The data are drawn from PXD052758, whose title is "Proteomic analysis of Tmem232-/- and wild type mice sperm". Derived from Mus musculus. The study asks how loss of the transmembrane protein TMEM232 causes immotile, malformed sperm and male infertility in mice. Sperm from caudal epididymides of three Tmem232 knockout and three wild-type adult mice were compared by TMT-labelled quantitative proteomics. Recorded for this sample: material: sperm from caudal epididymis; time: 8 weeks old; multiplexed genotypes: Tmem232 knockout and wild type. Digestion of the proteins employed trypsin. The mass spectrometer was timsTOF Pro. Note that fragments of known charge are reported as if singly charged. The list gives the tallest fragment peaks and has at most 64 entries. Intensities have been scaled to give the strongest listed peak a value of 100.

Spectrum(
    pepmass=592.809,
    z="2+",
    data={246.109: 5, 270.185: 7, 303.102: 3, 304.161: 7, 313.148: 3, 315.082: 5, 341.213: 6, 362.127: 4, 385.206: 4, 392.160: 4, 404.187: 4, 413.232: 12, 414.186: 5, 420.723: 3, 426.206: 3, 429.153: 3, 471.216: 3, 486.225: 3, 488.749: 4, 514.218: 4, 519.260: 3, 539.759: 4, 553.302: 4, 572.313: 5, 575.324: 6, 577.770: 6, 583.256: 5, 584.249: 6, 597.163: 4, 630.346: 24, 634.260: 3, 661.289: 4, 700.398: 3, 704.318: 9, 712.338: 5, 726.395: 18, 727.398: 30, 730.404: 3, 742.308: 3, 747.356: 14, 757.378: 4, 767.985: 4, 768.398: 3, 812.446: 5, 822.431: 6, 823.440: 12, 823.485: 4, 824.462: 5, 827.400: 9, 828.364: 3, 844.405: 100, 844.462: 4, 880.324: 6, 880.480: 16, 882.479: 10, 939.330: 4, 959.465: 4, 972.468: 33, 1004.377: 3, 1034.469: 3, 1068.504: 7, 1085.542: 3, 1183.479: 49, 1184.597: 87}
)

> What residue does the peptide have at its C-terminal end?
Arginine, written R.

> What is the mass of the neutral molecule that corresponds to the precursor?
Subtract 1.00728 from the m/z and multiply the result by 2: 1183.603 Da.

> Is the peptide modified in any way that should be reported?
Yes - carbamidomethylation on C8.

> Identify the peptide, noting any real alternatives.
VLGAPGNC[+57.0215]IQR (0.98)

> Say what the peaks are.
270.185 -> b3, 341.213 -> b4, 429.153 -> int PGNC[+57.0215], 747.356 -> y6, 844.405 -> y7, 972.468 -> y9, 1068.504 -> y10-NH3, 1085.542 -> y10

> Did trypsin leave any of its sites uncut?
The peptide contains none.